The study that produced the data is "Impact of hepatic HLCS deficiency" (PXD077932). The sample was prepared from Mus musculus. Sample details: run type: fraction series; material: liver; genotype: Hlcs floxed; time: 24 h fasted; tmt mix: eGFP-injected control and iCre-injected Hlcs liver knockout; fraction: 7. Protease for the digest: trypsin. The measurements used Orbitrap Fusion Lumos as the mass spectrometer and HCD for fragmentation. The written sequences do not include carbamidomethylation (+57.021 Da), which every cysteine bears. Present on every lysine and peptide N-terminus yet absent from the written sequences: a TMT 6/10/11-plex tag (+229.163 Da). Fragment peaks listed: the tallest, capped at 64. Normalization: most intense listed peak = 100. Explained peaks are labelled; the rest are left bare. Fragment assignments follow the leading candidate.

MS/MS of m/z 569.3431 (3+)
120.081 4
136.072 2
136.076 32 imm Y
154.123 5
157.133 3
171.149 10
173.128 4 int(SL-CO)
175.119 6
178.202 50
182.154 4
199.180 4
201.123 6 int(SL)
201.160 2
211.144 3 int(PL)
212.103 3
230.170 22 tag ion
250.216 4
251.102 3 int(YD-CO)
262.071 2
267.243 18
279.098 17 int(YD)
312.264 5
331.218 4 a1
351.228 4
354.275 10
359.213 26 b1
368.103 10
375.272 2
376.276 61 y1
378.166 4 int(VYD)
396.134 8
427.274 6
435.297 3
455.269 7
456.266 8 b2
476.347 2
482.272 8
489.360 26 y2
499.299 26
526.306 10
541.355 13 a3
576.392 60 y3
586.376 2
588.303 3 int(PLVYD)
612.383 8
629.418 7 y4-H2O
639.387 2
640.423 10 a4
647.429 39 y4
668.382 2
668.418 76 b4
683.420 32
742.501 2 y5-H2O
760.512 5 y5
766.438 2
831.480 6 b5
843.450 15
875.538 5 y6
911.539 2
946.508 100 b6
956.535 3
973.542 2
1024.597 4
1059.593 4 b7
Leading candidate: EPLVYDLASLK (0.99)
Theoretical neutral mass: 1705.0068 Da; Precursor error: +0.4 ppm; Matched intensity: 65%; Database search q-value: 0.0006; Organism: Mus musculus; Order not shown by the fragments: L3-V4